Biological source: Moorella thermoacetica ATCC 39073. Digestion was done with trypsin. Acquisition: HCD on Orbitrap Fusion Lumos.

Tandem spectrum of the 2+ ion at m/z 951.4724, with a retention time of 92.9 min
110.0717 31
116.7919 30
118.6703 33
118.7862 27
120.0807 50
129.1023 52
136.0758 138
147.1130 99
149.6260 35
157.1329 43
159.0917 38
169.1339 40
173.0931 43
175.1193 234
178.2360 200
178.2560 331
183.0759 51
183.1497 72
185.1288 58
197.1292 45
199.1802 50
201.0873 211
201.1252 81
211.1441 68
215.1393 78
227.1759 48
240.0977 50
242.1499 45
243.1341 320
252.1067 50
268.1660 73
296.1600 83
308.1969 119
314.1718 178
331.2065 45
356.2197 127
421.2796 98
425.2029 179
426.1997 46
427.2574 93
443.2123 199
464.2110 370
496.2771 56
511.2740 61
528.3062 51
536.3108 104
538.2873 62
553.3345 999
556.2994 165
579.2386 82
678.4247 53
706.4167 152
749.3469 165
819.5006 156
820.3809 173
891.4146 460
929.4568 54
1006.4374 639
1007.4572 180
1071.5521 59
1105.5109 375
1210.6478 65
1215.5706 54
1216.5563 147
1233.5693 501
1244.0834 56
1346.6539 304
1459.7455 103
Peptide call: EALELLQVDAAGLDSSDR (90%)
Error: -4.0 ppm | Matched intensity: 60% | Bonds covered: 14 of 17 | Precursor neutral mass: 1900.930 Da | Residues whose order the peaks leave open: E1-A2, S15-D17
Explained peaks: 157.1329 (internal-AL-28) | 173.0931 (a2) | 175.1193 (y1) | 183.0759 (b2-18) | 185.1288 (internal-AL) | 199.1802 (internal-LL-28) | 201.0873 (b2) | 215.1393 (internal-LE-28) | 227.1759 (internal-LL) | 242.1499 (internal-LQ) | 243.1341 (internal-LE) | 296.1600 (b3-18) | 314.1718 (b3) | 356.2197 (internal-LEL) | 425.2029 (b4-18) | 427.2574 (internal-ALEL) | 443.2123 (b4) | 464.2110 (y4) | 528.3062 (a5) | 538.2873 (b5-18) | 556.2994 (b5) | 579.2386 (y5) | 749.3469 (y7) | 820.3809 (y8) | 891.4146 (y9) | 1006.4374 (y10) | 1105.5109 (y11) | 1210.6478 (b12) | 1215.5706 (y12-18) | 1216.5563 (y12-17) | 1233.5693 (y12) | 1346.6539 (y13) | 1459.7455 (y14)